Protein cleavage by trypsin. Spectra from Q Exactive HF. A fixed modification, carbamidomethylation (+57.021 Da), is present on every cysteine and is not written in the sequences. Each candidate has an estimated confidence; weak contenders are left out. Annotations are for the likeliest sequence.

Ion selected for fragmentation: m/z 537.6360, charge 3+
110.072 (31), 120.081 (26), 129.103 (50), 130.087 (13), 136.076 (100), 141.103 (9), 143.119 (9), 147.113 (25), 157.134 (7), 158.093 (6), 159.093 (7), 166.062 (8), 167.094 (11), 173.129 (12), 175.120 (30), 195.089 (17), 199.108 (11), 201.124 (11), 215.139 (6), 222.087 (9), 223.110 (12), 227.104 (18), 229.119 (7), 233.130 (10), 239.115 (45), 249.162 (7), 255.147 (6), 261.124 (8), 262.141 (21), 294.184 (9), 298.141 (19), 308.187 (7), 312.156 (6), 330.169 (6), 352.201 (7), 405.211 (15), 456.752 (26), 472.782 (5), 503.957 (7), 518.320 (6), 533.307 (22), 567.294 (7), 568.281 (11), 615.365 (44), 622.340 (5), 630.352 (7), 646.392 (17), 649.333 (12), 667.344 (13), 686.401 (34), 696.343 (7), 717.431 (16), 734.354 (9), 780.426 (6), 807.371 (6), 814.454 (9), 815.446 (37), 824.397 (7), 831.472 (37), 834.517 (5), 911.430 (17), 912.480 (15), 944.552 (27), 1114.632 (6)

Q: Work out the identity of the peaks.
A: {"y1": 175.120, "y3": 405.211, "y4": 533.307, "y5": 646.392, "y6": 717.431, "y7": 831.472, "y8": 944.552, "y8++": 472.782, "y11++": 630.352, "y13+++": 503.957, "b2": 239.115, "b3": 352.201, "b5": 568.281, "b6": 667.344, "b7": 780.426, "y1-NH3": 158.093, "b6-H2O": 649.333, "int(IDT-H2O)": 312.156, "int(IDT)": 330.169, "imm. H": 110.072}

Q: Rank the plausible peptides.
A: THIDTVINALKTER (confident)